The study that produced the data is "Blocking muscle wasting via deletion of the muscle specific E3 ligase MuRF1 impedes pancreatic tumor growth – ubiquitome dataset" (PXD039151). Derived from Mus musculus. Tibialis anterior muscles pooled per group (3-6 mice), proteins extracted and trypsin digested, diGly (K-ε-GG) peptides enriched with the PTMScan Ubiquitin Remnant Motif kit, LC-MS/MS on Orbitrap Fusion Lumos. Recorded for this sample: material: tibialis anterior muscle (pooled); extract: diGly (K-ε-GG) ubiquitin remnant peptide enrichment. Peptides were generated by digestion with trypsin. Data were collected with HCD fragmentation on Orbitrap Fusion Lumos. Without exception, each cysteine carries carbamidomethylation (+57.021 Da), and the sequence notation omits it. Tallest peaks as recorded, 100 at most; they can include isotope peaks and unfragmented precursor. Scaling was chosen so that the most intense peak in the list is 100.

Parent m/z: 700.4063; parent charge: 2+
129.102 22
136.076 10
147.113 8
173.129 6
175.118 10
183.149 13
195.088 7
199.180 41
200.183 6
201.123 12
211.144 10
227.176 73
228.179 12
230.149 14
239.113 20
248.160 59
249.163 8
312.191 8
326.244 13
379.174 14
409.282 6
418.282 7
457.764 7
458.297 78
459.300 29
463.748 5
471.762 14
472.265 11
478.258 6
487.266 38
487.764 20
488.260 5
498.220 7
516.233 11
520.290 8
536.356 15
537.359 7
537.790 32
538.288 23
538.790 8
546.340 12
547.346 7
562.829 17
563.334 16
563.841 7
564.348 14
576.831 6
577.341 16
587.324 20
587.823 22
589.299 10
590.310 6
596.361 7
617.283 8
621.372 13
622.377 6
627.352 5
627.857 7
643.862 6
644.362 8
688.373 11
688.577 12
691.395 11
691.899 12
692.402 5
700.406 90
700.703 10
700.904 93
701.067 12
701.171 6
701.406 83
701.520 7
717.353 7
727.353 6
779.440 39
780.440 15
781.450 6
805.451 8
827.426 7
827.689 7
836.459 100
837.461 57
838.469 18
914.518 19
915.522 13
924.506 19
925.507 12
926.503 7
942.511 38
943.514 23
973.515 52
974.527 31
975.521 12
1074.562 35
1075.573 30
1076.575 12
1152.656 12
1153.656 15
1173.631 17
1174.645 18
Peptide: LLVTHGPSHPITK, probability 0.99
Modifications: none; Elemental formula: C64H106N18O17; Calculated mass: 1398.7983 Da; Mass error: -0.2 ppm; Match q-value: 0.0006; Protein's organism: Mus musculus; Order not fixed by the main ion series: P7-S8
Peak labels: 147.113 y1+ | 248.160 y2+ | 458.297 y4+ | 779.440 y7+ | 836.459 y8+ | 973.515 y9+ | 487.266 y9++ | 1074.562 y10+ | 537.790 y10++ | 1173.631 y11+ | 587.324 y11++ | 643.862 y12++ | 227.176 b2+ | 326.244 b3+ | 564.348 b5+ | 621.372 b6+ | 805.451 b8+ | 942.511 b9+ | 471.762 b9++ | 520.290 b10++ | 1152.656 b11+ | 576.831 b11++ | 627.352 b12++ | 129.102 y1-H2O+ | 230.149 y2-H2O+ | 577.341 y5-H2O+ | 478.258 y9-H2O++ | 409.282 b4-H2O+ | 546.340 b5-H2O+ | 924.506 b9-H2O+ | 199.180 a2+ | 536.356 a5+ | 914.518 a9+ | 691.395 precursor-H2O++ | 691.899 precursor-NH3++ | 700.406 precursor++ | 173.129 int. VT-CO | 183.149 int. PI-CO | 195.088 int. HG | 201.123 int. VT | 211.144 int. PI | 239.113 int. TH | 312.191 int. PIT | 379.174 int. HGPS | 200.183 a2+ isotope | 228.179 b2+ isotope | 249.163 y2+ isotope | 459.300 y4+ isotope | 472.265 b9++ isotope | 487.764 y9++ isotope | 537.359 a5+ isotope | 538.288 y10++ isotope | 538.790 y10++ 2nd isotope | 547.346 b5-H2O+ isotope | 587.823 y11++ isotope | 622.377 b6+ isotope | 627.857 b12++ isotope | 644.362 y12++ isotope | 692.402 precursor-NH3++ isotope | 700.904 precursor++ isotope | 701.406 precursor++ 2nd isotope | 780.440 y7+ isotope | 781.450 y7+ 2nd isotope | 837.461 y8+ isotope | 838.469 y8+ 2nd isotope | 915.522 a9+ isotope | 925.507 b9-H2O+ isotope | 926.503 b9-H2O+ 2nd isotope | 943.514 b9+ isotope | 974.527 y9+ isotope | 975.521 y9+ 2nd isotope | 1075.573 y10+ isotope | 1076.575 y10+ 2nd isotope | 1153.656 b11+ isotope